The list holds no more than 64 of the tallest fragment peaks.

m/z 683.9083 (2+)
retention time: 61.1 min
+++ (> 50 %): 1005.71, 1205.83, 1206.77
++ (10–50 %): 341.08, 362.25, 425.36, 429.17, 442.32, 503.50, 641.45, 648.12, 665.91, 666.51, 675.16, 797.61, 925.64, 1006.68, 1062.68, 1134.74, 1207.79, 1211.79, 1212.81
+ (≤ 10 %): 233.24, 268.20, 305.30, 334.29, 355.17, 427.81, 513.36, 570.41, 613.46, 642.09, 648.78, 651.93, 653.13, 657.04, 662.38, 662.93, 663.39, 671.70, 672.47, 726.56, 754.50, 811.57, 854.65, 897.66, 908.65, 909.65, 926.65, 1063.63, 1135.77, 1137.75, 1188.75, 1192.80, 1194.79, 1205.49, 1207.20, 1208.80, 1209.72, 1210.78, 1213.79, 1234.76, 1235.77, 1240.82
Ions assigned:
y4 442.32
y5 513.36
y6 570.41
y7 641.45
y8 754.50
y9 811.57
y10 908.65
y11 1005.71
y11^2+ 503.50
b1 362.25
b4 613.46
b5 726.56
b6 797.61
b7 854.65
b8 925.64
b11 1192.80
y4-NH3 425.36
b10-NH3 1062.68
a1 334.29
a8 897.66
parent-H2O^2+ 675.16
y10 isotope 909.65
b8 isotope 926.65
y11 isotope 1006.68
b10-NH3 isotope 1063.63
Proposed sequence: [TMTpro]-GPPGLAGAPGLR
Chance of being right: 99%
Share of listed intensity explained: 38%
Bonds covered: 9 of 11
From protein: Collagen alpha-1(III) chain (COL3A1, P02461)
Stretches of unproven order: P9-L11

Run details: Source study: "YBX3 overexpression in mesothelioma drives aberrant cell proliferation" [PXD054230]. Sample from Homo sapiens. The proteins had been digested by trypsin. The measurements used Orbitrap Fusion Lumos as the mass spectrometer and CID for fragmentation. Fragment masses are of low resolution, good to about 0.5 m/z.